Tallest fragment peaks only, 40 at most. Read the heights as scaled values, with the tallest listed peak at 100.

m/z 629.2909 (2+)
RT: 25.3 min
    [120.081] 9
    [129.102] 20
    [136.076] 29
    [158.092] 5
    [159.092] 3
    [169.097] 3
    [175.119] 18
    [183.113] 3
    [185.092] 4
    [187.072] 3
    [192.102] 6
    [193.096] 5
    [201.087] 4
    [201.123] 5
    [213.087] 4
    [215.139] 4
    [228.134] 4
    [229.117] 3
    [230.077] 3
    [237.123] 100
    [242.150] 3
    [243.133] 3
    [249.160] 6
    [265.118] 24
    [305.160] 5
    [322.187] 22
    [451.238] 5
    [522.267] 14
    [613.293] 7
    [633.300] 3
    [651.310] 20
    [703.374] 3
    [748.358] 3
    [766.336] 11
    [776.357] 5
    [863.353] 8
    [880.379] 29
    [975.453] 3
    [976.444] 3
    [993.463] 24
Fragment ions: 120.081 [immonium F] | 136.076 [immonium Y] | 158.092 [y1-NH3] | 175.119 [y1] | 201.087 [int EA] | 228.134 [int IN] | 230.077 [int ND] | 237.123 [a2] | 265.118 [b2] | 305.160 [y2-NH3] | 322.187 [y2] | 522.267 [y4] | 633.300 [y5-H2O] | 651.310 [y5] | 766.336 [y6] | 863.353 [y7-NH3] | 880.379 [y7] | 975.453 [y8-H2O] | 976.444 [y8-NH3] | 993.463 [y8]
Top hit: TYINDEAEFR, probability 0.99
Theoretical neutral mass: 1256.5673 Da
Precursor mass error: -0.1 ppm
Bonds covered: 7 of 9
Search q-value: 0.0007
Protein match: Transaldolase (AA0117_g5183, A0A177DIQ1)
Protein positions: 278-287

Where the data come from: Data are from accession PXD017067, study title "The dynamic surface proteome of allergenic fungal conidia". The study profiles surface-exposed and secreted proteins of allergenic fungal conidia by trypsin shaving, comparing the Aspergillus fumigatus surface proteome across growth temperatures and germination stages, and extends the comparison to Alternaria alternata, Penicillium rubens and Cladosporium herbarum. enzyme=trypsin. Note that the instrument was Q Exactive.